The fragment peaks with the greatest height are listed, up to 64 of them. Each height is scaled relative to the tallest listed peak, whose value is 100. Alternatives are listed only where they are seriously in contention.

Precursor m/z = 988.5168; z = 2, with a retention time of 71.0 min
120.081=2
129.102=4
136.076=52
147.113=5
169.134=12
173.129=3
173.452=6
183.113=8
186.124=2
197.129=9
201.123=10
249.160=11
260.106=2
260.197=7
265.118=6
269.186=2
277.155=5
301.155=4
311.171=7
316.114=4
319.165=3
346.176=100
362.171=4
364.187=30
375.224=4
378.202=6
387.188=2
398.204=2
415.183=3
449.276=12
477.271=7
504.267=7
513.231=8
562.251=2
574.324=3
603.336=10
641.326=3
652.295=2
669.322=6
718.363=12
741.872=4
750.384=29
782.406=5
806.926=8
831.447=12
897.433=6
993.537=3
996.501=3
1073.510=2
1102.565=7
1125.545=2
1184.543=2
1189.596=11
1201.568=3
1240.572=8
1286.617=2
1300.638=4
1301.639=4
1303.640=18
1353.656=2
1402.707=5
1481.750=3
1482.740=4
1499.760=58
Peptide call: VTYLPVNSDGVIDVEDLK [secure]
Formula: C88H142N20O31
Share of listed intensity explained: 85%
Species: Sulfurospirillum multivorans
Precursor neutral mass: 1975.019 Da
Fragment annotation:
129.102,y1-H2O
136.076,Y immonium
147.113,y1
169.134,int PV-CO
173.129,a2
183.113,b2-H2O
197.129,int PV
201.123,b2
249.160,int YL-CO
260.197,y2
265.118,int TY
277.155,int YL
311.171,int PVN
346.176,b3-H2O
364.187,b3
375.224,y3
378.202,int TYL
398.204,int PVNS
449.276,a4
477.271,b4
504.267,y4
513.231,int PVNSD
574.324,b5
603.336,y5
718.363,y6
741.872,y14-NH3++
750.384,y14++
806.926,y15++
831.447,y7
1102.565,y10
1189.596,y11
1286.617,y12-NH3
1303.640,y12
1402.707,y13
1481.750,y14-H2O
1482.740,y14-NH3
1499.760,y14

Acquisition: Species in the dataset: Sulfurospirillum multivorans and Sulfurospirillum cavolei NBRC 109482. The sample: material: cells; extract: crude extract, short SDS gel cleanup. The proteins underwent trypsin digestion. How were the spectra acquired? On Orbitrap Fusion, using HCD.